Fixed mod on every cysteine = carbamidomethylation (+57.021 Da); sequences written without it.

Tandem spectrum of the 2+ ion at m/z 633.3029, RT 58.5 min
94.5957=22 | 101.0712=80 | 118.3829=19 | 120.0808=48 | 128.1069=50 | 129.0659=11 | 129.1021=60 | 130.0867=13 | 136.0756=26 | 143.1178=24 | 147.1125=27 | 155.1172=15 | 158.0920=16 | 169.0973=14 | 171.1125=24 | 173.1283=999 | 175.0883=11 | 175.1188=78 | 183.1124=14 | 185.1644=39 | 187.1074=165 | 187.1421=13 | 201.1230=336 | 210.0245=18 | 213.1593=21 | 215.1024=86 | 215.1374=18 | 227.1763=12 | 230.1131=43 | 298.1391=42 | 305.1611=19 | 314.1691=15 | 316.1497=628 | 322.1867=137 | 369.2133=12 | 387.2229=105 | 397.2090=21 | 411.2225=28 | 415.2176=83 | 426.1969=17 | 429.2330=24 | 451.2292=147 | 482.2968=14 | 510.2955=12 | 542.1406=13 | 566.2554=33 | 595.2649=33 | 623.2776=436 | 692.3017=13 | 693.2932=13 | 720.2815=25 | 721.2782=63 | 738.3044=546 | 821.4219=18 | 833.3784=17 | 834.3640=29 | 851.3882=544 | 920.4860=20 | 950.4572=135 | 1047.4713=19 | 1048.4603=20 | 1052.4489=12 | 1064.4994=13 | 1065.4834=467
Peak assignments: y1+ +R at 175.12, y2+ +F at 322.19, y3+ +E at 451.23, y4+ +D at 566.26, y5+ +G at 623.28, y6+ +N(deam) at 738.30, y7+ +L at 851.39, y7++ at 426.20, y8+ +V at 950.46, y9+ +D at 1065.48, b2+ +TV at 201.12, b3+ +D at 316.15, b4+ +V at 415.22, y1-NH3+ at 158.09, y2-NH3+ at 305.16, y6-NH3+ at 721.28, y7-H2O+ at 833.38, y7-NH3+ at 834.36, y9-H2O+ at 1047.47, y9-NH3+ at 1048.46, b2-H2O+ at 183.11, b3-H2O+ at 298.14, b4-H2O+ at 397.21, b5-H2O+ at 510.30, a2+ at 173.13, a4+ at 387.22, internal VL-CO at 185.16, internal VD-CO at 187.11, internal VL at 213.16, internal VD at 215.10, internal VDV at 314.17, immonium F at 120.08
Top hit: TVDVLN(deam)GDEFR (confident)
Modifications: deamidation on N6
Monoisotopic mass: 1264.5935 Da
Share of listed intensity explained: 88%
Bond coverage: 9 of 10
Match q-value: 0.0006
From protein: Outer membrane protein (PBR_0332, D8DXY3)
Location: 261-271
Taxon: Segatella baroniae
Residues whose order the peaks leave open: T1-V2

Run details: The material is from Segatella baroniae B14. Sample details: strain: B14; material: cells; medium: M2-B. The proteins were cleaved with trypsin. Fragmentation: HCD; instrument: Q Exactive HF.